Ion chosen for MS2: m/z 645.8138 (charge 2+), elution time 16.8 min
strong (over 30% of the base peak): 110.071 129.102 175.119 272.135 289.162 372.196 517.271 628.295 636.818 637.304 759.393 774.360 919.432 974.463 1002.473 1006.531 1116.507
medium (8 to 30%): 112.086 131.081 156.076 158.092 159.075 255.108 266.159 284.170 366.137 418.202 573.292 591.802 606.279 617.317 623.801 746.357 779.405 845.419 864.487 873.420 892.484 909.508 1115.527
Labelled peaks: 289.162 y2 | 637.304 precursor-NH3 2+ | 175.119 y1 | 774.360 b7 | 919.432 y7 | 517.271 y4 | 1002.473 b9 | 272.135 y2-NH3 | 636.818 precursor-H2O 2+ | 1116.507 b10 | 974.463 a9 | 372.196 b4 | 759.393 y6 | 628.295 b6-NH3 | 873.420 b8 | 159.075 b2 | 1115.527 y9-NH3 | 131.081 a2 | 418.202 y3 | 158.092 y1-NH3 | 112.086 imm. R-NH3 | 746.357 a7
ID: GTGRC(cam)LEVENR
Conf.: 99%
PTMs: carbamidomethylation on C5; Calculated monoisotopic mass: 1289.6146 Da; Mass error: -1.2 ppm; Matched intensity: 65%; Bond coverage: 7 of 10

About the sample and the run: Experimental condition: run type: standard. Fragmentation was carried out by HCD. Source: synthetic peptides.